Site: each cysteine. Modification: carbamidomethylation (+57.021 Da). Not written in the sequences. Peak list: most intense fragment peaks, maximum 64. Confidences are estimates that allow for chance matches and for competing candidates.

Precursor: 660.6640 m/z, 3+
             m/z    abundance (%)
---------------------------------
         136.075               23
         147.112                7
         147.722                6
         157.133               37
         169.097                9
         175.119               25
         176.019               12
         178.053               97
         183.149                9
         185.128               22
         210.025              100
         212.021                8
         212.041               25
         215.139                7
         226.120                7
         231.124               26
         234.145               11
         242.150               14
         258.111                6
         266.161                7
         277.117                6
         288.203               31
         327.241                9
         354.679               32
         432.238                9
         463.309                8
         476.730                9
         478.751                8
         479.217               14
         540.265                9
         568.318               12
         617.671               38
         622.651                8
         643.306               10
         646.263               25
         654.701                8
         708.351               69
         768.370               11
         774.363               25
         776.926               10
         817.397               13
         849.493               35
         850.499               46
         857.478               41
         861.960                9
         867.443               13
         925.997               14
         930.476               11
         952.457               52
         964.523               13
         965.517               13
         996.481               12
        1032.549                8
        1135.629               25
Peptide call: DMRQDKPLEVCFINSK
Confidence: 90%
Could also be: none
Modifications: only the fixed ones | Theoretical neutral mass: 1978.9605 Da | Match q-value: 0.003 | Measured neutral mass: 1978.970 Da
Annotation: b6 at 774.36 | b5 at 646.26 | y7 at 867.44 | y8 at 996.48 | y2 at 234.15 | y6 at 768.37 | y1 at 147.11

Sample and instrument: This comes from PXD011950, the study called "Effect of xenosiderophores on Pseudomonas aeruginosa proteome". The sample material stems from Pseudomonas aeruginosa PAO1. Sample conditions: strain: PAO1; material: cell lysate; medium: iron-starvation medium. Digestion enzyme: trypsin. Acquired on Q Exactive.